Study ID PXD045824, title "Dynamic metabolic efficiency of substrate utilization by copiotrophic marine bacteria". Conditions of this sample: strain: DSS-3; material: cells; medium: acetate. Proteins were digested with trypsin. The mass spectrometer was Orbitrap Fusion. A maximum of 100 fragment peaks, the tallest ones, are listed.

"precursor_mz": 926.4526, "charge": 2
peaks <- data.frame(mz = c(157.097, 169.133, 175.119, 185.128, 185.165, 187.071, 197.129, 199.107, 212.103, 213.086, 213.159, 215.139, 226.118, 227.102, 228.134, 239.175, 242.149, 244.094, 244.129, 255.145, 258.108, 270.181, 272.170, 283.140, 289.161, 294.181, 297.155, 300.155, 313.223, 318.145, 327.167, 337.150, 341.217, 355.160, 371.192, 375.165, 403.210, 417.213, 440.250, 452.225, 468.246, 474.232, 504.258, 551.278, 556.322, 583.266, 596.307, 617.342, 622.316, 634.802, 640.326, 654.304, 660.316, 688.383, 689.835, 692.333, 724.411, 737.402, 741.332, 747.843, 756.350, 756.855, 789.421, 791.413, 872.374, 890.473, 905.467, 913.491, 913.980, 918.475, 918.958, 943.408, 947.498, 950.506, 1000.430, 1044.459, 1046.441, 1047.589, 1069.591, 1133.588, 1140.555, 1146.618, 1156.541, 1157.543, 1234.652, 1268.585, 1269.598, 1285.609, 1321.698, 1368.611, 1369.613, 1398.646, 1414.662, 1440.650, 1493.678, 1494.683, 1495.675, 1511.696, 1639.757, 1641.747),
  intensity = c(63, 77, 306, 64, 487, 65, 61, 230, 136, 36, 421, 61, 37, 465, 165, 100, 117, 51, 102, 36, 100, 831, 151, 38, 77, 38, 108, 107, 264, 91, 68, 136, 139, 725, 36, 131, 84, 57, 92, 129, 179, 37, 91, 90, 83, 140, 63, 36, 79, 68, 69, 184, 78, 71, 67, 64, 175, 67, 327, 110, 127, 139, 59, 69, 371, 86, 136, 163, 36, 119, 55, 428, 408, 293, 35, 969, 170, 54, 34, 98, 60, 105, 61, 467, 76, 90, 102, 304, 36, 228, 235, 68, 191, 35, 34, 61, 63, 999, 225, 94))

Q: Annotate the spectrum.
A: 175.119 = y1 | 289.161 = y2 | 452.225 = y3 | 583.266 = y4 | 654.304 = y5 | 741.332 = y6 | 872.374 = y7 | 943.408 = y8 | 1044.459 = y9 | 1157.543 = y10 | 1285.609 = y11 | 1511.696 = y13 | 756.350 = y13^2+ | 1639.757 = y15 | 213.159 = b2 | 270.181 = b3 | 341.217 = b4 | 1268.585 = y11-17 | 1493.678 = y13-18 | 1494.683 = y13-17 | 747.843 = y13-17^2+ | 185.165 = a2 | 313.223 = a4 | 157.097 = internal VG | 197.129 = internal LT-18 | 199.107 = internal PE-28 | 215.139 = internal LT | 226.118 = internal GAP | 227.102 = internal PE | 228.134 = internal VGA | 242.149 = internal QL | 258.108 = internal EQ | 337.150 = internal PEQ-18 | 355.160 = internal PEQ | 371.192 = internal EQL | 417.213 = internal LTAM | 468.246 = internal PEQL | 640.326 = internal PEQLTA | 756.855 = y13^2+ isotope | 1269.598 = y11-17 isotope | 1495.675 = y13-17 isotope

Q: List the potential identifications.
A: LVGAPEQLTAMSAMYNR (prob. 90%)
Probably co-isolated: SFTVQSAGSPAQLIDQPVPEPAPGQVR (3+), giving 556.322 = y5 | 724.411 = y7 | 950.506 = y9 | 1146.618 = y11